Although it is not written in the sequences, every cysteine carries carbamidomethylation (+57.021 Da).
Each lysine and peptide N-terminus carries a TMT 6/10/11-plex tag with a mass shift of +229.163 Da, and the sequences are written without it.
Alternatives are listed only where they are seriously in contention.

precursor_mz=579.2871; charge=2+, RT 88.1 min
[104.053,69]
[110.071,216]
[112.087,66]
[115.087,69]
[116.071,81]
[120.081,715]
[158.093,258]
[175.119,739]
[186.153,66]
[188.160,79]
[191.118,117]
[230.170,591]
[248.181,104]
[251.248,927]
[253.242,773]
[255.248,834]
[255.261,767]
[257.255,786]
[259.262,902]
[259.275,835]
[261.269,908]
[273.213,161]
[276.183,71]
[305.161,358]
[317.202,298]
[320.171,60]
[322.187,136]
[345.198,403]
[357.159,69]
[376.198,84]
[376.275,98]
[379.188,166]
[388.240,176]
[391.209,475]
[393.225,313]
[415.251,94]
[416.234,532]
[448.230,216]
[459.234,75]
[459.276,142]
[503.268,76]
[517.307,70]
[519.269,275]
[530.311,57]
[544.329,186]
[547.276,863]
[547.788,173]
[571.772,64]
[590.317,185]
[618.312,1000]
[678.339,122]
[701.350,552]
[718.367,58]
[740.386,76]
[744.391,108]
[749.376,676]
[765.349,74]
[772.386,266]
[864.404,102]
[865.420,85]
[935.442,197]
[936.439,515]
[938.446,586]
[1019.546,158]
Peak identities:
y1 +R: 175.119
y2 +F: 322.187
y3 +A: 393.225
b1 +D: 345.198
b2 +A: 416.234
b3 +M: 547.276
b4 +A: 618.312
b5 +M(+15.99): 765.349
y1-17: 158.093
y2-17: 305.161
y3-17: 376.198
y6-64: 678.339
y7-64: 749.376
b5-64: 701.350
b6-64: 772.386
a1: 317.202
a2: 388.240
a4: 590.317
Imm-M: 104.053
Imm-R-17: 112.087
Imm-F: 120.081
cleaved tag: 230.170
Suggested sequence: DAMAM(+15.99)AFR
Assignment confidence: 0.99
PTMs: oxidation on M5
Calculated mass: 1156.5572 Da
Error: +2.1 ppm
Intensity explained: 42%
Cleavages seen: 7 of 7
Measured neutral mass: 1156.560 Da

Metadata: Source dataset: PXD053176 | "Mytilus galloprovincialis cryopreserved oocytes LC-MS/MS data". Organism: Mytilus galloprovincialis. The study tests how two cryoprotectants, dimethyl sulfoxide and ethylene glycol, affect Mediterranean mussel oocytes, either alone with flash freezing or followed by monitored slow freezing, against seawater controls. Oocytes from four females were split into five treatments. The 20 samples were TMT-labelled and pooled, so each run holds a mix of conditions. Sample details: material: oocytes; multiplexed conditions: seawater control, DMSO 1.5 M, ethylene glycol 1.5 M, each cryoprotectant with flash freezing or monitored slow freezing; fraction: 6. Digestion enzyme: trypsin. Recorded on LTQ Orbitrap Elite.